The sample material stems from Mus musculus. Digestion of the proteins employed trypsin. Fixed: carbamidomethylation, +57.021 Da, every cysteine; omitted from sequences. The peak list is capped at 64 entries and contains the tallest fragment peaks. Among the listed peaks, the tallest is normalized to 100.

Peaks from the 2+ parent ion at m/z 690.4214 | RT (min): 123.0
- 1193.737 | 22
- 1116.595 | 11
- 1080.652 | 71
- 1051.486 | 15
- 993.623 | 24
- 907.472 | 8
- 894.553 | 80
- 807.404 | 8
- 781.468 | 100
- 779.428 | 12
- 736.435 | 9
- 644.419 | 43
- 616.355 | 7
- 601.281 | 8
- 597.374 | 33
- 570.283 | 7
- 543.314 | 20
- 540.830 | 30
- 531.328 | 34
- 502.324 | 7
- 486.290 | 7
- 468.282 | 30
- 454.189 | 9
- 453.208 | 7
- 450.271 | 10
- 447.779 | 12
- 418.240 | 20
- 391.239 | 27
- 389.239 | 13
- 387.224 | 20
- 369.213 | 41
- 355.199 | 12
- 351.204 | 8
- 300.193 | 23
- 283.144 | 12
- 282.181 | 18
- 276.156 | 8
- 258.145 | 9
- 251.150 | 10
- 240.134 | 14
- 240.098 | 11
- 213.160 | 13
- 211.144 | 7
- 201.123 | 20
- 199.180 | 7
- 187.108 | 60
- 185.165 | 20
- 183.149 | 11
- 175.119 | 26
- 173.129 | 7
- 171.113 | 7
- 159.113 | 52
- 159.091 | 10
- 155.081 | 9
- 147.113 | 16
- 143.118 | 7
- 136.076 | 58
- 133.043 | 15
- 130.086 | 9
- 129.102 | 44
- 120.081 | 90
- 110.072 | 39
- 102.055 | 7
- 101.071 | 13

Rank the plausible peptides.
SVISVIHLITAAR
Conf.: 0.99
Runners-up: n/a

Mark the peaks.
781.468: y7, 894.553: y8, 1080.652: y10, 187.108: b2, 159.113: a2, 369.213: b4-H2O, 110.072: imm. H, 531.328: y5, 597.374: y11++, 540.830: y10++, 468.282: b5-H2O, 391.239: y7++, 175.119: y1, 993.623: y9, 300.193: b3, 1193.737: y11, 418.240: y4, 185.165: internal-VI-CO, 387.224: b4, 201.123: internal-IS, 282.181: b3-H2O, 213.160: internal-VI, 447.779: y8++, 251.150: internal-IH, 736.435: b7, 173.129: internal-IS-CO, 486.290: b5
Apparently also in the isolation window: YRGPGIYEDLQNYILEK (3+), giving 147.113: y1, 276.156: y2, 389.239: y3, 502.324: y4, 779.428: y6, 1051.486: b9